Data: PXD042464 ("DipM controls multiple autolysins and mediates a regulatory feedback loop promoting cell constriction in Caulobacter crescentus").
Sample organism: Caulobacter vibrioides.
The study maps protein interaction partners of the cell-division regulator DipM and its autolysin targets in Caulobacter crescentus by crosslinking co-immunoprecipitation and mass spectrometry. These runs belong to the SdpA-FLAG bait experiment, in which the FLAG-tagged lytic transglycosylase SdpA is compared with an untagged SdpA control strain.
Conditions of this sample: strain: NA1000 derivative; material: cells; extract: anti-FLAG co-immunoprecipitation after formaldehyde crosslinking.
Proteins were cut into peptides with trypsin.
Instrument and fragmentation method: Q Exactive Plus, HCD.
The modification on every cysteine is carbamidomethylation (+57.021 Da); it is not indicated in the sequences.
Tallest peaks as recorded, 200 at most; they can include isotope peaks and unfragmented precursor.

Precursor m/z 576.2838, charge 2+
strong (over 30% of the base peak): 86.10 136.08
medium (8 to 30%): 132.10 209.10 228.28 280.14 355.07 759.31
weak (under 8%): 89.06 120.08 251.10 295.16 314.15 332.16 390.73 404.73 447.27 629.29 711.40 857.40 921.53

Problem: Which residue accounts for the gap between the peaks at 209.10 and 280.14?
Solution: The spacing comes out at 71.04. That corresponds to alanine (A), residue mass 71.04.

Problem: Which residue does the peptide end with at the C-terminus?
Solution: L/I = leucine or isoleucine.

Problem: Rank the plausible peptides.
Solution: AHAFMALDYL
Certainty: very strong

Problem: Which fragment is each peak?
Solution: 86.10 immonium L/I, 120.08 immonium F, 132.10 y1, 136.08 immonium Y, 209.10 b2, 280.14 b3, 295.16 y2, 629.29 b6, 857.40 b8

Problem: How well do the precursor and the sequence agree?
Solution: Calculation gives m/z 576.2813, hence an error of +4.3 ppm.

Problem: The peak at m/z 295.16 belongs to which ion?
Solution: The ion observed at m/z 295.16 is y2. It represents the last 2 residues (YL), charge 1+.